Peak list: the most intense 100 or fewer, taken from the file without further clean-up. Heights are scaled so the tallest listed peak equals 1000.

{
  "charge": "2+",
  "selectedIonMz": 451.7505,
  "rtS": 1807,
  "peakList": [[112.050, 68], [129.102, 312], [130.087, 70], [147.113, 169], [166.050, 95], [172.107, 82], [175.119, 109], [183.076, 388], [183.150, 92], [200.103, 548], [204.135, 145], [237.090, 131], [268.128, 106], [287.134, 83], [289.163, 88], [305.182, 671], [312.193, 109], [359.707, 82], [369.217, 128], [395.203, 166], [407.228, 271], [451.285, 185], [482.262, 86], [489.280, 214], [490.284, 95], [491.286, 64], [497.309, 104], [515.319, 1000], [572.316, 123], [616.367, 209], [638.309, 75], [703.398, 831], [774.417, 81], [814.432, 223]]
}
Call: AQSTPITGK (confidence 99%)
Modifications: none
Elemental formula: C38H67N11O14
Matched intensity: 72%
Bonds covered: 6 of 8
Organism: Saccharomyces cerevisiae
Residues the ladder does not order: A1-Q2, P5-I6
Explained peaks: y1 at 147.113 | y2 at 204.135 | y3 at 305.182 | y5 at 515.319 | y6 at 616.367 | y7 at 703.398 | b2 at 200.103 | b3 at 287.134 | y1-H2O at 129.102 | y1-NH3 at 130.087 | y5-H2O at 497.309 | y8-NH3 at 814.432 | y8-H2O++ at 407.228 | b2-NH3 at 183.076 | a2 at 172.107 | int TPI at 312.193

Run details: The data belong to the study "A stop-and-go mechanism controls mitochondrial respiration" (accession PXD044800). The sample under study is from Saccharomyces cerevisiae. The study asks how assembly of respiratory complex IV and ATP synthase (complex V) is coordinated in yeast mitochondria, identifying the protein Mra1 as a brake on complex IV assembly. Mitochondria from wild-type and knockout yeast were analysed by complexome profiling (blue-native gel slices) and by differential label-free proteomics of triplicate mitochondrial preparations. Experimental condition: material: mitochondria. Digestion: trypsin. The peptides were measured on Orbitrap Exploris 480.